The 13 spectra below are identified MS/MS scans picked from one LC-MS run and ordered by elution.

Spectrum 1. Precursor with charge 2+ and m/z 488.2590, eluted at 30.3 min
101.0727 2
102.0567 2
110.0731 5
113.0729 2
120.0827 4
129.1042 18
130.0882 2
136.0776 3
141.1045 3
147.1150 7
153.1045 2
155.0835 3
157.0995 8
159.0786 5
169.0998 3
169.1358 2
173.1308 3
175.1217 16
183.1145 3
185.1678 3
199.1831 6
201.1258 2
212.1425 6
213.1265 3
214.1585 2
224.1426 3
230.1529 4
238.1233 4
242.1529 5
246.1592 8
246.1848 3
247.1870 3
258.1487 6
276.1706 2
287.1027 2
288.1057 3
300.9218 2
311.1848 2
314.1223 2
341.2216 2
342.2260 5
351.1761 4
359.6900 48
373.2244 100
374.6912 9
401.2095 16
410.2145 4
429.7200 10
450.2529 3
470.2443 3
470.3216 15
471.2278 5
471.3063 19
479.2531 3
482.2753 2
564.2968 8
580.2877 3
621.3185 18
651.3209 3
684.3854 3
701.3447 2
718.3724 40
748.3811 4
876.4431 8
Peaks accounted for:
- 175.1217: y1+ +R
- 450.2529: y3+ +FQ
- 564.2968: y4+ +N
- 621.3185: y5+ +G
- 718.3724: y6+ +P
- 359.6900: y6++
- 410.2145: y7++ +T
- 876.4431: y8+ +G
- 157.0995: b2+ +VG
- 258.1487: b3+ +T
- 701.3447: y6-NH3+
- 351.1761: y6-NH3++
- 401.2095: y7-H2O++
- 429.7200: y8-H2O++
- 129.1042: a2+
- 230.1529: a3+
- 479.2531: p-H2O++
- 155.0835: int. PG
- 159.0786: int. GT
- 101.0727: imm. Q
- 120.0827: imm. F
Sequences that fit:
- VGTPGNFQR	0.99

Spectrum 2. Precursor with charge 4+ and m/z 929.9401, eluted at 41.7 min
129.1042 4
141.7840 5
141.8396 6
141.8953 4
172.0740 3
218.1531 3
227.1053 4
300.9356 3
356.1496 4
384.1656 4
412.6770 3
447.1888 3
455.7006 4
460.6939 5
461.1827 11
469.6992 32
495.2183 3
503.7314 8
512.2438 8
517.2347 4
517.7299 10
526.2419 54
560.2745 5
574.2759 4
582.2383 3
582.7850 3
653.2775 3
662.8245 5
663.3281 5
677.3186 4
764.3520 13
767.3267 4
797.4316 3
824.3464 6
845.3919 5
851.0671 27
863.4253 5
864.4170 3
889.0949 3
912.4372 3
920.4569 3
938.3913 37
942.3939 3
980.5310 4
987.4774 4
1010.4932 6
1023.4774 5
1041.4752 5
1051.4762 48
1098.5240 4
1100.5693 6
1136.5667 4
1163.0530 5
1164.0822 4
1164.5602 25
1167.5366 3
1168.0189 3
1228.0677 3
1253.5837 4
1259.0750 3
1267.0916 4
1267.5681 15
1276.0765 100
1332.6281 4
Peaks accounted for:
- 218.1531: y2+ +AK
- 677.3186: y6+
- 764.3520: y7+ +S
- 863.4253: y8+ +V
- 1010.4932: y9+ +F
- 1253.5837: y11+ +NE
- 1098.5240: y19++
- 1163.0530: y20++ +E
- 851.0671: y22+++ +PE
- 1332.6281: y23++ +I
- 582.2383: b4+
- 653.2775: b5+ +A
- 767.3267: b6+ +N
- 384.1656: b6++
- 824.3464: b7+ +G
- 412.6770: b7++
- 938.3913: b8+ +N
- 469.6992: b8++
- 1051.4762: b9+ +L
- 526.2419: b9++
- 1164.5602: b10+ +I
- 582.7850: b10++
- 1167.5366: b20++
- 129.1042: y1-H2O+
- 1267.0916: y22-H2O++
- 1267.5681: y22-NH3++
- 460.6939: b8-H2O++
- 461.1827: b8-NH3++
- 987.4774: b9-CH4SO+
- 517.2347: b9-H2O++
- 517.7299: b9-NH3++
- 1100.5693: b10-CH4SO+
- 574.2759: b10-NH3++
- 1023.4774: a9+
- 1136.5667: a10+
- 172.0740: int. NG
- 227.1053: int. PE
- 356.1496: int. PEE
Sequences that fit:
- M[Oxidation]RYDANGNLIPEENNQTEVEKNEFVSSENEAK picked at isotope +2	0.99

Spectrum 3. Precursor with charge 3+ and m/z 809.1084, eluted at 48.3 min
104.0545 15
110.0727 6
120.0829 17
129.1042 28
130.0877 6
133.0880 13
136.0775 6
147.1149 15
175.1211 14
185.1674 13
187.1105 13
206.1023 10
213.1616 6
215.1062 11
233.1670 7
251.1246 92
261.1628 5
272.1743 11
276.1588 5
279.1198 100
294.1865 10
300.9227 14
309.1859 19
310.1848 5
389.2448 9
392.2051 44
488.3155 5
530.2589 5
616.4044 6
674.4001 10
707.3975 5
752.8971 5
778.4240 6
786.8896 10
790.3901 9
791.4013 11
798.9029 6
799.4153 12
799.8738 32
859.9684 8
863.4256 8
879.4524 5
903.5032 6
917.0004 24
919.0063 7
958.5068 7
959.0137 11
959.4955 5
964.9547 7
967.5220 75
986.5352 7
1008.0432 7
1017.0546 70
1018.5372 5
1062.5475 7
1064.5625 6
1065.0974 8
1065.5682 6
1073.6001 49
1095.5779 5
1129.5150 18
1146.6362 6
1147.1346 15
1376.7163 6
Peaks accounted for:
- 147.1149: y1+ +K
- 276.1588: y2+ +E
- 389.2448: y3+ +I
- 488.3155: y4+ +V
- 616.4044: y5+ +K
- 1018.5372: y9+
- 1146.6362: y10+ +K
- 752.8971: y13++ +QTE
- 859.9684: y15++ +TI
- 917.0004: y16++ +N
- 967.5220: y17++ +T
- 1017.0546: y18++ +V
- 1073.6001: y19++ +I
- 1147.1346: y20++ +F
- 279.1198: b2+ +MF
- 392.2051: b3+ +I
- 129.1042: y1-H2O+
- 130.0877: y1-NH3+
- 958.5068: y17-H2O++
- 959.0137: y17-NH3++
- 1008.0432: y18-H2O++
- 1065.0974: y19-NH3++
- 790.3901: b7-NH3+
- 251.1246: a2+
- 185.1674: int. IV-CO
- 213.1616: int. IV
- 233.1670: int. FI-CO
- 261.1628: int. FI
- 104.0545: imm. M
- 120.0829: imm. F
Sequences that fit:
- MFIVTNTIQTEKDATDKVIEK picked at isotope +1	0.99

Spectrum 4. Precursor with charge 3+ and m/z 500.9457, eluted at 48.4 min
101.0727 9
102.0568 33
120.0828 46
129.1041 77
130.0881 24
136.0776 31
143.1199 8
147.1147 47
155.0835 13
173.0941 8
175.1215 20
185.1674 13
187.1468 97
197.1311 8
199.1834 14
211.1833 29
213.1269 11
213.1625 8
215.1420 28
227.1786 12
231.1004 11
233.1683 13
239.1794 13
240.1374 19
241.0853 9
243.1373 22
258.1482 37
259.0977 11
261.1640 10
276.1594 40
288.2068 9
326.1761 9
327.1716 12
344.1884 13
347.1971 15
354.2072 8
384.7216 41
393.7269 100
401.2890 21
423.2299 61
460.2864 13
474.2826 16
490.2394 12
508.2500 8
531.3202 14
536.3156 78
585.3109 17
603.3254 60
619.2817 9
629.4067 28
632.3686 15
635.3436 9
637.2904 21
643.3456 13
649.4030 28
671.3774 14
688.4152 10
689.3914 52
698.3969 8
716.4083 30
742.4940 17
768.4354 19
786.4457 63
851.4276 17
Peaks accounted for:
- 147.1147: y1+ +K
- 276.1594: y2+ +E
- 423.2299: y3+ +F
- 536.3156: y4+ +L
- 649.4030: y5+ +I
- 643.3456: y10++
- 215.1420: b2+ +TI
- 635.3436: b5+ +KEY
- 851.4276: b7+ +SE
- 129.1041: y1-H2O+
- 130.0881: y1-NH3+
- 258.1482: y2-H2O+
- 632.3686: y5-NH3+
- 197.1311: b2-H2O+
- 187.1468: a2+
- 508.2500: int. KEYS
- 102.0568: imm. E
- 120.0828: imm. F
- 136.0776: imm. Y
Sequences that fit:
- TIKEYSEILFEK picked at isotope +1	0.99

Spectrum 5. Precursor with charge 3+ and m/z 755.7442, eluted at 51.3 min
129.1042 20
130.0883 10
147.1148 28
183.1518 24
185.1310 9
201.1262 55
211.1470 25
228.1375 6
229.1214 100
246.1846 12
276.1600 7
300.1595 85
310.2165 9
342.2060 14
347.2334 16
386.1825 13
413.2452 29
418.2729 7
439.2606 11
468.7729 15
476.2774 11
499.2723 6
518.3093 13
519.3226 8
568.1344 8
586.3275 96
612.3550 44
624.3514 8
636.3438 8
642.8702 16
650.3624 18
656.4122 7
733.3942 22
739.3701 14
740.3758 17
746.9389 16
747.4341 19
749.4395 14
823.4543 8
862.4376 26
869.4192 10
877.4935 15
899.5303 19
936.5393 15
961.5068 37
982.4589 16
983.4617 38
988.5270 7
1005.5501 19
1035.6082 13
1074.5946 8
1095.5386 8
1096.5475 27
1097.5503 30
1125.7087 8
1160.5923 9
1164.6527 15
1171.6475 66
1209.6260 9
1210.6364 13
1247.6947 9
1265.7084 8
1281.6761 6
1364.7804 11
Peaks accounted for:
- 147.1148: y1+ +K
- 418.2729: y4+ +SLA
- 519.3226: y5+ +T
- 650.3624: y6+ +M
- 749.4395: y7+ +V
- 877.4935: y8+ +Q
- 1005.5501: y9+ +Q
- 656.4122: b6+
- 1160.5923: b11+
- 129.1042: y1-H2O+
- 130.0883: y1-NH3+
- 201.1262: y2-NH3+
- 988.5270: y9-NH3+
- 211.1470: b2-NH3+
- 439.2606: b4-NH3+
Sequences that fit:
- VKEVTVSSTNDVQQVMTSLAK picked at isotope +1	0.90

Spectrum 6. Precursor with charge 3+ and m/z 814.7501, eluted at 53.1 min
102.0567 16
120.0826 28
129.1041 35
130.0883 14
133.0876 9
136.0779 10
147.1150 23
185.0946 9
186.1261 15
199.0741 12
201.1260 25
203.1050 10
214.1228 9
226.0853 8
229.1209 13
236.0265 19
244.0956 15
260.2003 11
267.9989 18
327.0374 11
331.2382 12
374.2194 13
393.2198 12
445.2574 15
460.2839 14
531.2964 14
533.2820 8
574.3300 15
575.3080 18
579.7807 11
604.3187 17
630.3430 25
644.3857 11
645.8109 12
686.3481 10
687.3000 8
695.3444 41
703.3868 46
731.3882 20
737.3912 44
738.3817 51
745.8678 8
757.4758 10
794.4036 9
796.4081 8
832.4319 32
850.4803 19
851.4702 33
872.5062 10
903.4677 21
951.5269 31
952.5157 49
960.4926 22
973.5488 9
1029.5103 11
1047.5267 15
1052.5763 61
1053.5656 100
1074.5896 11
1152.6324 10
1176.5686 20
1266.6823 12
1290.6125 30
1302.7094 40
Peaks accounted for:
- 147.1150: y1+ +K
- 260.2003: y2+ +I
- 331.2382: y3+ +A
- 460.2839: y4+ +E
- 575.3080: y5+ +N[Deamidated]
- 738.3817: y6+ +Y
- 851.4702: y7+ +L
- 952.5157: y8+ +T
- 1053.5656: y9+ +T
- 1152.6324: y10+ +V
- 1266.6823: y11+ +N
- 533.2820: b4+
- 604.3187: b5+ +A
- 703.3868: b6+ +V
- 832.4319: b7+ +E
- 903.4677: b8+ +A
- 960.4926: b9+ +G
- 1047.5267: b10+ +S
- 1176.5686: b11+ +E
- 1290.6125: b12+ +N
- 645.8109: b12++
- 695.3444: b13++ +V
- 745.8678: b14++ +T
- 129.1041: y1-H2O+
- 130.0883: y1-NH3+
- 1029.5103: b10-H2O+
- 579.7807: b11-H2O++
- 185.0946: int. TT-H2O
- 186.1261: int. NV-CO
- 201.1260: int. VT
- 203.1050: int. TT
- 214.1228: int. NV
- 226.0853: int. EN-H2O
- 229.1209: int. VE
- 244.0956: int. EN
- 102.0567: imm. E
- 120.0826: imm. F
- 136.0779: imm. Y
Sequences that fit:
- KFEQAVEAGSENVTTLYN[Deamidated]EAIK	0.90

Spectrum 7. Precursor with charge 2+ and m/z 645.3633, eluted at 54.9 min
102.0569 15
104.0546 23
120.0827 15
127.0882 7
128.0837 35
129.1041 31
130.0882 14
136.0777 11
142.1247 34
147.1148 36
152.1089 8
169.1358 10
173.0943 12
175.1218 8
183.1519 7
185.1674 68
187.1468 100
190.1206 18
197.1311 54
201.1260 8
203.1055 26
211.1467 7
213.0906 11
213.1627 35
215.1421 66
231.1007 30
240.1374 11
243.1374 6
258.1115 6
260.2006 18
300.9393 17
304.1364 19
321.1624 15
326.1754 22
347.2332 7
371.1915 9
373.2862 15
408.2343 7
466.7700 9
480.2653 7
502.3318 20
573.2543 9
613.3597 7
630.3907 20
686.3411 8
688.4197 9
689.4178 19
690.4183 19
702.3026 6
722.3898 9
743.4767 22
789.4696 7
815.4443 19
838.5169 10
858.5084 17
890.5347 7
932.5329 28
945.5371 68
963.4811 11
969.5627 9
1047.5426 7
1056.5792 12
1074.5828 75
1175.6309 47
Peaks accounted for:
- 147.1148: y1+ +K
- 260.2006: y2+ +L
- 373.2862: y3+ +L
- 502.3318: y4+ +E
- 630.3907: y5+ +Q
- 743.4767: y6+ +L
- 858.5084: y7+ +D
- 945.5371: y8+ +S
- 1074.5828: y9+ +E
- 1175.6309: y10+ +T
- 215.1421: b2+ +IT
- 129.1041: y1-H2O+
- 130.0882: y1-NH3+
- 613.3597: y5-NH3+
- 1056.5792: y9-H2O+
- 197.1311: b2-H2O+
- 326.1754: b3-H2O+
- 187.1468: a2+
- 203.1055: int. TE-CO
- 213.0906: int. TE-H2O
- 231.1007: int. TE
- 243.1374: int. EL
- 258.1115: int. QE
- 102.0569: imm. E
Sequences that fit:
- ITESDLQELLK picked at isotope +1	0.99

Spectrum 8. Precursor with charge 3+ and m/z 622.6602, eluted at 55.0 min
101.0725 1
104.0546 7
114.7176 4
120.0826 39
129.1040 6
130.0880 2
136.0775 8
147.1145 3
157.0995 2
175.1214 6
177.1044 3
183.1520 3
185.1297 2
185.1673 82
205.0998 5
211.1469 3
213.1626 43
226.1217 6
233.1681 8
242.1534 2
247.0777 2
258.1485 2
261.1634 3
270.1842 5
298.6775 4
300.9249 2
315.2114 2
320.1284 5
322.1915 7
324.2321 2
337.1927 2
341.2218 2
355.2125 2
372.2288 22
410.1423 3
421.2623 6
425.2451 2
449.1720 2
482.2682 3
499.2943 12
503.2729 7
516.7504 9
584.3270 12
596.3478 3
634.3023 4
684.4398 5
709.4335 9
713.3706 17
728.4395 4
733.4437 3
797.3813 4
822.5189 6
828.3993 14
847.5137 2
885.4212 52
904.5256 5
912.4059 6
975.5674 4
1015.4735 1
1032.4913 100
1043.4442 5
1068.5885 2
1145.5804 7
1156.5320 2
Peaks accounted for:
- 147.1145: y1+ +K
- 372.2288: y3+ +PQ
- 503.2729: y4+ +M
- 797.3813: y6+ +YM
- 912.4059: y7+ +D
- 1043.4442: y8+ +M
- 1156.5320: y9+ +I
- 258.1485: b2+ +KE
- 499.2943: b4+ +LQ
- 596.3478: b5+ +P
- 298.6775: b5++
- 709.4335: b6+ +L
- 822.5189: b7+ +I
- 1068.5885: b9+ +MD
- 129.1040: y1-H2O+
- 130.0880: y1-NH3+
- 482.2682: b4-NH3+
- 101.0725: imm. Q
- 104.0546: imm. M
- 136.0775: imm. Y
Sequences that fit:
- KELQPLIMDYMMPQK picked at isotope +1	0.99

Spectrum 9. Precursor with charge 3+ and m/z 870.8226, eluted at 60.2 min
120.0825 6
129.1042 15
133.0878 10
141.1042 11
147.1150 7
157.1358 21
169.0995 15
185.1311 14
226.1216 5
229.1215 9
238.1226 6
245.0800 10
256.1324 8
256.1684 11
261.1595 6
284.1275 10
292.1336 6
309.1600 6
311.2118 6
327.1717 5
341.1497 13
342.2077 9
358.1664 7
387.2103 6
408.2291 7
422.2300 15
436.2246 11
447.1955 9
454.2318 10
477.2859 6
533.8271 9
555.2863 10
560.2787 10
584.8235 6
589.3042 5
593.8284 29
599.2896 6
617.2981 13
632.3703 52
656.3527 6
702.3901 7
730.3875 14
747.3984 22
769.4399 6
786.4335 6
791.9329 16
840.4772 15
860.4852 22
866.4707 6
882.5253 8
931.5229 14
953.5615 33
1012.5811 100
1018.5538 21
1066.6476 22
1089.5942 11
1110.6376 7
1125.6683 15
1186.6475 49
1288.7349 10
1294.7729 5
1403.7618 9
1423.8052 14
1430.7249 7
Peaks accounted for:
- 147.1150: y1+ +K
- 422.2300: y4+ +STS
- 632.3703: y6+ +PI
- 747.3984: y7+ +D
- 860.4852: y8+ +L
- 931.5229: y9+ +A
- 1018.5538: y10+ +S
- 1089.5942: y11+ +A
- 1186.6475: y12+ +P
- 593.8284: y12++
- 1430.7249: y14+ +DE
- 185.1311: b2+ +AI
- 256.1684: b3+ +A
- 387.2103: b4+ +M
- 840.4772: b8+
- 953.5615: b9+ +L
- 477.2859: b9++
- 1066.6476: b10+ +L
- 533.8271: b10++
- 1294.7729: b12+ +LD
- 1423.8052: b13+ +E
- 129.1042: y1-H2O+
- 584.8235: y12-H2O++
- 157.1358: a2+
- 141.1042: int. PA-CO
- 169.0995: int. PA
- 229.1215: int. DI
- 238.1226: int. PAS-H2O
- 245.0800: int. DE
- 256.1324: int. PAS
- 327.1717: int. PASA
- 342.2077: int. DIL
- 358.1664: int. LDE
- 555.2863: int. PASALD
Sequences that fit:
- AIAMKPDILLLDEPASALDPISTSK picked at isotope +1	0.99

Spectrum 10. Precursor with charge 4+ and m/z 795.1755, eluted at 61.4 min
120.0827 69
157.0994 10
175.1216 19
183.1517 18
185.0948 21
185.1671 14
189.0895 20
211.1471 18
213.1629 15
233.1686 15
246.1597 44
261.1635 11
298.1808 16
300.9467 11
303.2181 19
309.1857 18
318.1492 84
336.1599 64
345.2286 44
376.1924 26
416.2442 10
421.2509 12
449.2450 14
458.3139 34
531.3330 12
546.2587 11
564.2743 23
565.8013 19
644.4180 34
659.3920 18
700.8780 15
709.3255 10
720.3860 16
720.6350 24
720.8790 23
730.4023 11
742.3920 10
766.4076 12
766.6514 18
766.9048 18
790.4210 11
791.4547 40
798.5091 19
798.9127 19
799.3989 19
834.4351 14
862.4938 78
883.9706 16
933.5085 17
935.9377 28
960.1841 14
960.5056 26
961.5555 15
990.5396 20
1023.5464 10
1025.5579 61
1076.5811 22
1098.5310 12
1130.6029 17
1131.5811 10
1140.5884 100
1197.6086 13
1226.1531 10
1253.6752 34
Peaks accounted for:
- 303.2181: y2+ +RK
- 531.3330: y4+ +LD
- 659.3920: y5+ +Q
- 416.2442: y7++ +TA
- 1130.6029: y10+ +PSD
- 565.8013: y10++
- 798.9127: y14++
- 834.4351: y15++ +A
- 883.9706: y16++ +V
- 933.5085: y17++ +V
- 720.3860: y26++++
- 766.4076: y28++++ +PS
- 211.1471: b2+ +LP
- 298.1808: b3+ +S
- 1098.5310: b10+
- 1197.6086: b11+ +V
- 1023.5464: b19++
- 183.1517: a2+
- 790.4210: p-NH3++++
- 720.6350: y26++++ iso1
- 766.6514: y28++++ iso1
- 766.9048: y28++++ iso2
Sequences that fit:
- LPSPSMINEEVIVVAHDLTPSDTAQLDRK picked at isotope +2	0.90

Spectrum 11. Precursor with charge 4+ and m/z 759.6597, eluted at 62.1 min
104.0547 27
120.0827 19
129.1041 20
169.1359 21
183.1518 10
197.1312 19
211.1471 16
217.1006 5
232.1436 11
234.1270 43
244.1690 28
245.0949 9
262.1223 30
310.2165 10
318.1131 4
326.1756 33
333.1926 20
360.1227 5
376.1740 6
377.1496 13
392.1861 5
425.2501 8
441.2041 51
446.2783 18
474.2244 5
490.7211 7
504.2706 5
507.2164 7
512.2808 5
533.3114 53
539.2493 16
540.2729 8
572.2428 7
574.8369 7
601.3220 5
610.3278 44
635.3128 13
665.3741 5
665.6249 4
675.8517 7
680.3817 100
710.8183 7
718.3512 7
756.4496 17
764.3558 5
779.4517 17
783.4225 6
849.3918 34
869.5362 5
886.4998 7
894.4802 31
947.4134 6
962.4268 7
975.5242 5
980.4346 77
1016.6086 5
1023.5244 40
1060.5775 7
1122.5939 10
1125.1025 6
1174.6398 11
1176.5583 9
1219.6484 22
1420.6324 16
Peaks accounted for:
- 244.1690: y2+ +PK
- 574.8369: y11++
- 975.5242: y18++
- 1060.5775: y20++ +GL
- 1125.1025: y21++ +E
- 1174.6398: y22++ +V
- 783.4225: y22+++
- 886.4998: y25+++ +PLV
- 262.1223: b2+ +NF
- 377.1496: b3+ +D
- 129.1041: y1-H2O+
- 245.0949: b2-NH3+
- 360.1227: b3-NH3+
- 234.1270: a2+
- 310.2165: int. PLV
- 326.1756: int. DPL
- 104.0547: imm. M
- 120.0827: imm. F
Sequences that fit:
- NFDPLVVEGLVEAMKQDGPTLHTNAIPK picked at isotope +2	0.90

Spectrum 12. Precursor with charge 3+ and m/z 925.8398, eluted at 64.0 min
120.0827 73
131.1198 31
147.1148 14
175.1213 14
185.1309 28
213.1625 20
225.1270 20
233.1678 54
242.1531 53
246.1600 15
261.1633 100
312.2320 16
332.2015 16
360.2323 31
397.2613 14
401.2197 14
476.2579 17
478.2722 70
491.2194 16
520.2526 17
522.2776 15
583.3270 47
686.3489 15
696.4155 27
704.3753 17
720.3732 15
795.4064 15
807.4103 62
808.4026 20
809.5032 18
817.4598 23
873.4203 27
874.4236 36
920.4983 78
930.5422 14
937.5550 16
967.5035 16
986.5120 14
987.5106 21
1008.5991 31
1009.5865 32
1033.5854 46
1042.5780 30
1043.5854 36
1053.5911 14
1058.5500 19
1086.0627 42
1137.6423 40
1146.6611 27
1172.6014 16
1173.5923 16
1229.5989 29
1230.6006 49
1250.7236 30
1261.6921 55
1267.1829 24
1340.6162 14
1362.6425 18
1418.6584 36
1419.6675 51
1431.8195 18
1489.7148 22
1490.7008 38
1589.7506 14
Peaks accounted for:
- 147.1148: y1+ +K
- 397.2613: y3+ +HL
- 583.3270: y5+ +GE
- 696.4155: y6+ +L
- 809.5032: y7+ +L
- 937.5550: y8+ +Q
- 1008.5991: y9+ +A
- 1137.6423: y10+ +E
- 1250.7236: y11+ +I
- 1009.5865: y18++
- 1267.1829: y24++
- 242.1531: b2+ +LQ
- 967.5035: b10+
- 225.1270: b2-NH3+
Sequences that fit:
- LQGGQADSPLLEDSLIEAQLLGEHLK picked at isotope +1	0.90

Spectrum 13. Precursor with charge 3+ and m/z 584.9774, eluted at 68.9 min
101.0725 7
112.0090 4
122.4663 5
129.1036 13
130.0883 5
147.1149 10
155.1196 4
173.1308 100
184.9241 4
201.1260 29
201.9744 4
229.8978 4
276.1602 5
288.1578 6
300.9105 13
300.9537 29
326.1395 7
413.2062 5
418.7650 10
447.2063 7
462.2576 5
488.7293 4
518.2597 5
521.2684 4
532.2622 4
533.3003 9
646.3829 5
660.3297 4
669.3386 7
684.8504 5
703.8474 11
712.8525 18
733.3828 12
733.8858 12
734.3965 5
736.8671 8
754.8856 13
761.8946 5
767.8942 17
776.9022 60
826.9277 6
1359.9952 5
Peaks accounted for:
- 147.1149: y1+ +K
- 276.1602: y2+ +E
- 462.2576: y4+ +SV
- 533.3003: y5+ +A
- 646.3829: y6+ +I
- 684.8504: y12++
- 733.3828: y13++ +P
- 776.9022: y14++ +S
- 201.1260: b2+ +TV
- 288.1578: b3+ +S
- 129.1036: y1-H2O+
- 130.0883: y1-NH3+
- 767.8942: y14-H2O++
- 173.1308: a2+
- 733.8858: y13++ iso1
Sequences that fit:
- TVSPLDIETIIASVEK with a calcium ion in place of two protons (+37.947 Da) (unlocalised)	0.90

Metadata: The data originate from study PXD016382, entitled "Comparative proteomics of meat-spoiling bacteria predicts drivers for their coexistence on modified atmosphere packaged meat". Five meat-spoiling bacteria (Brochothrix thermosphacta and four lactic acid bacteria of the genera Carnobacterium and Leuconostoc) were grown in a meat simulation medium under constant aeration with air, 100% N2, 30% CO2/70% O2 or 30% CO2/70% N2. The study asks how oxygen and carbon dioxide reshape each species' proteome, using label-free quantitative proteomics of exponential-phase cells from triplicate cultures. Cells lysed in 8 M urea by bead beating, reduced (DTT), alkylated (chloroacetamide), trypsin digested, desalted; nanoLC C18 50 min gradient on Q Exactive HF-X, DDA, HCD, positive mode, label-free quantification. Experimental condition: material: bacterial cells; medium: meat simulation medium; time: exponential growth phase. Proteolysis was carried out with trypsin. Setup: Q Exactive HF-X, HCD.